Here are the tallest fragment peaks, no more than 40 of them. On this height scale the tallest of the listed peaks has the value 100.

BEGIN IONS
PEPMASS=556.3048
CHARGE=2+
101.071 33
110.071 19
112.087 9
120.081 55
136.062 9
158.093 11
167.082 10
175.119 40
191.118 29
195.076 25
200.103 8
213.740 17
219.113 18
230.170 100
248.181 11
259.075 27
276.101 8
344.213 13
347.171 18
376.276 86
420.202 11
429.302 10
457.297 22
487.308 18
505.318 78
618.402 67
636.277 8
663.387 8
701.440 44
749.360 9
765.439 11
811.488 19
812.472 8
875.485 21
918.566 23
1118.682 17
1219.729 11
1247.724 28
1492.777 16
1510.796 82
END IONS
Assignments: 101.071 [imm. Q]; 120.081 [imm. F]; 191.118 [a2]; 219.113 [b2]; 230.170 [whole tag]; 347.171 [b3]; 376.276 [y1]; 487.308 [y2-H2O]; 505.318 [y2]; 618.402 [y3]; 701.440 [y4-CH4SO]; 765.439 [y4]; 875.485 [y5-H2O]
Rank 1: FAQM[Oxidation]LEK[TMT6plex] [99%]
Modified residues: oxidation on M4 and a TMT 6/10/11-plex tag on K7
Elemental formula: C47[13C]4H83N10[15N]O14S
Precursor error: +0.4 ppm
Species: Homo sapiens
Observed mass: 1110.595 Da
Stretches of unproven order: F1-A2

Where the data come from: Organism of origin: Homo sapiens. Sample details: material: esophageal biopsy; multiplexed: Barrett's esophagus, paired adjacent normal and non-Barrett's control biopsies. Proteolytic enzyme: trypsin. Measurements were performed with Q Exactive HF-X as the instrument. These are deconvoluted peaks, so an ion of higher charge, the precursor included, can appear at its 1+ m/z.